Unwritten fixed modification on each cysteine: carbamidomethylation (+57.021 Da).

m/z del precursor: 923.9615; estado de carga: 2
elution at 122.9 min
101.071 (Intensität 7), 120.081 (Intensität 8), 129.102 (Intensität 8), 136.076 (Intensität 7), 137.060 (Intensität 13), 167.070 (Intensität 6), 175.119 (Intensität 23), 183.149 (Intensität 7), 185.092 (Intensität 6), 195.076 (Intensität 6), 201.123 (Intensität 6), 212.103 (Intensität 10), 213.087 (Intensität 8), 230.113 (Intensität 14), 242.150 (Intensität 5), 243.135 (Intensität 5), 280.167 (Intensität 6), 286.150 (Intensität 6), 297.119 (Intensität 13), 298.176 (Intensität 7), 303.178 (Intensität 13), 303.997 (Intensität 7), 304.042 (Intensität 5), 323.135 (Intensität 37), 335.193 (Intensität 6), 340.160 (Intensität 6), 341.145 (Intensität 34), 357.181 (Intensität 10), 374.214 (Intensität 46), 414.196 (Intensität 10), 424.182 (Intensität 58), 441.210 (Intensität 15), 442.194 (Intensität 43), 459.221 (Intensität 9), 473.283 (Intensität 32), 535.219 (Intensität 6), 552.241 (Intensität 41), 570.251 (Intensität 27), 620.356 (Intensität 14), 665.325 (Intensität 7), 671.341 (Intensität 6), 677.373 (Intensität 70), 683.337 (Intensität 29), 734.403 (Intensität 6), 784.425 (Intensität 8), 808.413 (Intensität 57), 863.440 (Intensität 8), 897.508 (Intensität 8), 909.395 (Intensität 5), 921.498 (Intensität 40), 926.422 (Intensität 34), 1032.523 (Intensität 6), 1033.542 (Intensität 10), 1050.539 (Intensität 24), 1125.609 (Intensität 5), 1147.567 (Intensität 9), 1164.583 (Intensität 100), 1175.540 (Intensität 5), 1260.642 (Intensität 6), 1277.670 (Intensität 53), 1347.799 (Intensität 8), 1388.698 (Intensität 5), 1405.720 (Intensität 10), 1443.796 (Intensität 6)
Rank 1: [Gln->pyro-Glu]-QTQTQINELMGFVAQR [very high, 99%]
Modified residues: cyclisation to pyroglutamate on the N-terminus
Elemental formula: C79H127N23O26S
Calculated monoisotopic mass: 1845.9043 Da
Error: +2.2 ppm
Explained intensity: 82%
From protein: Argininosuccinate lyase (argH, A0ABN0BCI1)
Location: 445-460
Organism: Helicobacter cinaedi
Measured neutral mass: 1845.908 Da
Interpreted peaks: 101.071 imm. Q, 120.081 imm. F, 175.119 y1, 185.092 a2, 195.076 b2-H2O, 212.103 int(TQ-H2O), 213.087 b2, 230.113 int(TQ), 242.150 int(QI), 243.135 int(EL), 286.150 y2-NH3, 303.178 y2, 323.135 b3-H2O, 341.145 b3, 374.214 y3, 414.196 a4, 424.182 b4-H2O, 442.194 b4, 459.221 int(TQTQ), 473.283 y4, 552.241 b5-H2O, 570.251 b5, 620.356 y5, 665.325 b6-H2O, 677.373 y6, 683.337 b6, 808.413 y7, 909.395 b8-NH3, 921.498 y8, 926.422 b8, 1032.523 y9-H2O, 1050.539 y9, 1164.583 y10, 1260.642 y11-NH3, 1277.670 y11, 1388.698 y12-NH3, 1405.720 y12

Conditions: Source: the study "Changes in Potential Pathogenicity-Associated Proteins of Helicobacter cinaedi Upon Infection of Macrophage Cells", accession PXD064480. The sample comes from Helicobacter cinaedi CCUG 18818 = ATCC BAA-847. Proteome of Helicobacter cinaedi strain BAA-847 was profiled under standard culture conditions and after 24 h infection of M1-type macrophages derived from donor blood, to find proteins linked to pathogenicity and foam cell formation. Sample details: strain: ATCC BAA-847. Peptides were generated by digestion with trypsin. The data come from Q Exactive HF.